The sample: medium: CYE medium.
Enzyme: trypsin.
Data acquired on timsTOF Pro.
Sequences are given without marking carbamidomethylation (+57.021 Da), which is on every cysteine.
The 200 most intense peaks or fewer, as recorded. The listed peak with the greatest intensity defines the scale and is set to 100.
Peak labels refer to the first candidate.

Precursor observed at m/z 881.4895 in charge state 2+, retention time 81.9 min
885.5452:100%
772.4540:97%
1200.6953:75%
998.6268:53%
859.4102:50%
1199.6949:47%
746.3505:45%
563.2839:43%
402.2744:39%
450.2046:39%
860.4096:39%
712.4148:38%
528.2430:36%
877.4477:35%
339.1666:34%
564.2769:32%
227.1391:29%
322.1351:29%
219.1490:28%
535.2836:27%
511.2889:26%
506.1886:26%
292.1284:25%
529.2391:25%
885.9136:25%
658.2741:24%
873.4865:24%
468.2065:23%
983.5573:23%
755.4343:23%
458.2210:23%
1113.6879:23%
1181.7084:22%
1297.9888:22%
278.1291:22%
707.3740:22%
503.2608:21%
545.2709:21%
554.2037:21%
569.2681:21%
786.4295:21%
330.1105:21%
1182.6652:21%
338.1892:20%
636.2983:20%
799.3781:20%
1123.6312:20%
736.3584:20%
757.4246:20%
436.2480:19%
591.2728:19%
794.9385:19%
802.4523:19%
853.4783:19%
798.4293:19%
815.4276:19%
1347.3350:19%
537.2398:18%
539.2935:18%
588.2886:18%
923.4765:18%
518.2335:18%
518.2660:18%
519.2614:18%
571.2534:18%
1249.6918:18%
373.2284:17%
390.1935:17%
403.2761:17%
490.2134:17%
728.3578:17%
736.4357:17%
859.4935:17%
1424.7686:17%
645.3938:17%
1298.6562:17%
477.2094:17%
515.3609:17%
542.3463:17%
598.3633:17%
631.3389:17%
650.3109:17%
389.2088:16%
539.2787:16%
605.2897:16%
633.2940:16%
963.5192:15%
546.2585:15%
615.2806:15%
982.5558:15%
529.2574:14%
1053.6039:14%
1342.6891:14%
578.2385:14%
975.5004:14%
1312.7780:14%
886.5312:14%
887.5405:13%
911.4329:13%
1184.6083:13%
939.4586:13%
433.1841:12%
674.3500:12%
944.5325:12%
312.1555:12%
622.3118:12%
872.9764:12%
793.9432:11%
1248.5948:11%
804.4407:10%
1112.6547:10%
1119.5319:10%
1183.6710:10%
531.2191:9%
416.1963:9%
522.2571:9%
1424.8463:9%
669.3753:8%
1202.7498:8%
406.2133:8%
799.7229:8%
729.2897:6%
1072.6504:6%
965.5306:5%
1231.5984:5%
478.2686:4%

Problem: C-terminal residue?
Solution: K (lysine).

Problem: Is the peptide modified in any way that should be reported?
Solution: Nope.

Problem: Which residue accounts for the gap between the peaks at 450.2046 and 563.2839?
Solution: The spacing of 113.0793 matches leucine or isoleucine (L/I), whose residue mass is 113.0841.

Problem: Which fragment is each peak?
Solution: 402.2744 y4 | 515.3609 y5 | 772.4540 y7 | 885.5452 y8 | 998.6268 y9 | 1112.6547 y10 | 1199.6949 y11 | 1312.7780 y12 | 802.4523 y14^2 | 322.1351 b3 | 450.2046 b4 | 563.2839 b5 | 650.3109 b6 | 877.4477 b8 | 755.4343 y7-NH3 | 1181.7084 y11-H2O | 1182.6652 y11-NH3 | 712.4148 y13-NH3^2 | 793.9432 y14-NH3^2 | 545.2709 b5-H2O | 546.2585 b5-NH3 | 633.2940 b6-NH3 | 746.3505 b7-H2O | 1342.6891 b12-H2O | 872.9764 parent-NH3^2 | 403.2761 y4 13C | 1183.6710 y11-NH3 13C

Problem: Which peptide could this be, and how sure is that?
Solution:
1. GTYQLSNLLQELALAK 99%